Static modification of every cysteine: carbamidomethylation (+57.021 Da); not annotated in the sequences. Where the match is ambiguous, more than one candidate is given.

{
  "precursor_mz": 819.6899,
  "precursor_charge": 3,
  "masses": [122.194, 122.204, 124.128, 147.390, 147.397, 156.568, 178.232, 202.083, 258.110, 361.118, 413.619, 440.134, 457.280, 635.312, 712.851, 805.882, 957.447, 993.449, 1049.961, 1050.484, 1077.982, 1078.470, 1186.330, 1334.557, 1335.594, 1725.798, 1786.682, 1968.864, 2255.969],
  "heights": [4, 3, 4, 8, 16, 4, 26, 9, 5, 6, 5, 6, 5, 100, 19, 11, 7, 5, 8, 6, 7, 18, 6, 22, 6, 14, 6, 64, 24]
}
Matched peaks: 635.312 y5 | 712.851 y11(2+) | 805.882 y13(2+) | 1725.798 y14 | 1968.864 y17 | 1077.982 y19(2+) | 2255.969 y20 | 202.083 b2
First choice: SNTGEGGEN[+0.9840]ADRYLNQDPEFSR (prob. 85%)
PTMs: deamidation on N9 | Elemental formula: C100H149N31O42 | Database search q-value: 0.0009 | Protein: glutamate synthase (NADH) (LOC113502498, A0A7E5WIC2) | Observed mass: 2456.048 Da

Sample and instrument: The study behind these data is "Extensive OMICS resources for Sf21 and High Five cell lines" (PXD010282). The study's record names Spodoptera frugiperda and Trichoplusia ni. Sample details: strain: High Five; material: cells; extract: tryptic peptides, high pH reversed-phase prefractionated; method: MaxQuant Andromeda peak list, HCD FTMS. The digest was prepared with trypsin. Where isotope peaks gave a fragment's charge, it was converted to its singly charged m/z.